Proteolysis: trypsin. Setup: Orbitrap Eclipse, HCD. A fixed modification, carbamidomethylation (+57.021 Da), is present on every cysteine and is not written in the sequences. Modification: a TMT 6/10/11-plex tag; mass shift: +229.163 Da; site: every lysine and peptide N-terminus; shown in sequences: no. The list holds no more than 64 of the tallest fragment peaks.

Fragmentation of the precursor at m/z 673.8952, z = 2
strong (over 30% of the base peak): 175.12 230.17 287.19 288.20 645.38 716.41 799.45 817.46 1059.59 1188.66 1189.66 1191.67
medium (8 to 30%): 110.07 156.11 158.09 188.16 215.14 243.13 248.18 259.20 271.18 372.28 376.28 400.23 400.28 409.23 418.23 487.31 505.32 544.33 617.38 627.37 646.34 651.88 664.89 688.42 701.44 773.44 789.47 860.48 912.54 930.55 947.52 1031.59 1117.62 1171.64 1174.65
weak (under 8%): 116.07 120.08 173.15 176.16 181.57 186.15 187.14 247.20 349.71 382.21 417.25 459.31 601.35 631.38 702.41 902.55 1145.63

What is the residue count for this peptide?
Number of residues: 11.

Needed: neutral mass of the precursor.
1345.776 Da, obtained as 2 × (m/z − 1.00728).

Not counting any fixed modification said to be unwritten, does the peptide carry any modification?
No modifications to list.

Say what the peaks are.
175.12 y1 +R | 288.20 y2 +L | 417.25 y3 +E | 631.38 y5 +TL | 702.41 y6 +A | 860.48 y8 +GT | 947.52 y9 +S | 287.19 b1 +G | 400.28 b2 +L | 487.31 b3 +S | 544.33 b4 +G | 645.38 b5 +T | 716.41 b6 +A | 817.46 b7 +T | 930.55 b8 +L | 1059.59 b9 +E | 158.09 y1-NH3 | 271.18 y2-NH3 | 627.37 b5-H2O | 799.45 b7-H2O | 912.54 b8-H2O | 259.20 a1 | 372.28 a2 | 459.31 a3 | 617.38 a5 | 688.42 a6 | 789.47 a7 | 902.55 a8 | 1031.59 a9 | 664.89 p-H2O^2+ | 187.14 internal TL-CO | 215.14 internal TL | 243.13 internal LE | 230.17 tag ion

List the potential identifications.
GLSGTATLELR
Confidence: 0.99
Runners-up: nothing close

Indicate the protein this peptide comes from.
Aminopeptidase B (Rnpep, Q8VCT3), residues 58 to 68.

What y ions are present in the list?
y1, y2, y3, y5, y6, y8 and y9.

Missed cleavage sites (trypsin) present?
None were missed.